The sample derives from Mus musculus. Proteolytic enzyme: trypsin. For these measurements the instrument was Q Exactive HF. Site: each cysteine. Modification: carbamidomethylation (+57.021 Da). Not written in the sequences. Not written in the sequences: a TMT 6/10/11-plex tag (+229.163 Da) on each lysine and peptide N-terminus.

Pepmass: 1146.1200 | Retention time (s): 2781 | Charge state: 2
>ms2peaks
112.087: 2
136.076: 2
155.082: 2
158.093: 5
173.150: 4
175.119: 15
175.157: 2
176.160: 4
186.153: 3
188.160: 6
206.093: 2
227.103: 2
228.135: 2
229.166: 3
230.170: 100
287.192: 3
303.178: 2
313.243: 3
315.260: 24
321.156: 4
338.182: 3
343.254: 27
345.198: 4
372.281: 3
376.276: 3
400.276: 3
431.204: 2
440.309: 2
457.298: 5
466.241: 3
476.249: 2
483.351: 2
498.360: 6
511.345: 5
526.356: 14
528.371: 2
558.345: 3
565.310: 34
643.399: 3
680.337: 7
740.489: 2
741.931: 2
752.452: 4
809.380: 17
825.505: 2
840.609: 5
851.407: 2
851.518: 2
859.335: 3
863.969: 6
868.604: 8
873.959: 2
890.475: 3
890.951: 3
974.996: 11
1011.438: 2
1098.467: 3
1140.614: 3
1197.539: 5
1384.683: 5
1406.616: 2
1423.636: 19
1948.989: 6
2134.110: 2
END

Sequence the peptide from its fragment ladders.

The precursor is at m/z 1146.1200, its charge is 2+, and its neutral mass is 2290.225 Da.

The y series goes from the C-terminus, and its starting value is water plus a proton (19.018):
y1 175.119: +156.101 = R
y2 338.182: +163.063 = Y
y3 466.241: +128.059 = Q
y4 565.310: +99.069 = V
y5 680.337: +115.027 = D
y6 809.380: +129.043 = E
y8 1011.438: +202.058 = possibly A + M, or D + S
y9 1098.467: +87.029 = S
y10 1197.539: +99.072 = V
y12 1423.636: +226.097 = possibly E + P
y(n) 1948.989: +525.353 = an unassigned stretch
From the final y ion to the full peptide (MH+): 342.24 = L/I with the terminal +229.16

b ladder, read from the N-terminal end, beginning with a proton (1.007):
b1 343.254: +342.247 = L/I with the terminal +229.16
b2 440.309: +97.055 = P
b3 511.345: +71.036 = A
b4 868.604: +357.259 = K(+229.16)

Result: LPAK(226.097 Da)VS(202.058 Da)EDVQYR, incomplete where a mass is shown. Any L could be I.

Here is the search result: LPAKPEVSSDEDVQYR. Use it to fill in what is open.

PE accounts for the 226.097 gap (calc. 226.095).
SD accounts for the 202.058 gap (calc. 202.059).
Calculated mass 2290.221 Da; observed 2290.225 Da.

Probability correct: 99%
What each peak is:
m/z 112.087: imm(R-17)
m/z 136.076: imm(Y)
m/z 158.093: y1-17
m/z 175.119: y1
m/z 227.103: internal PE
m/z 228.135: internal VQ
m/z 230.170: cleaved tag
m/z 315.260: a1
m/z 321.156: y2-17
m/z 338.182: y2
m/z 343.254: b1
m/z 440.309: b2
m/z 466.241: y3
m/z 483.351: a3
m/z 511.345: b3
m/z 526.356: internal PAK
m/z 565.310: y4
m/z 680.337: y5
m/z 741.931: b10^2
m/z 752.452: internal PAKPE
m/z 809.380: y6
m/z 840.609: a4
m/z 851.518: internal PAKPEV
m/z 863.969: b12^2
m/z 868.604: b4
m/z 890.951: y13^2
m/z 974.996: y15^2
m/z 1011.438: y8
m/z 1098.467: y9
m/z 1197.539: y10
m/z 1406.616: y12-17
m/z 1423.636: y12
m/z 1948.989: y15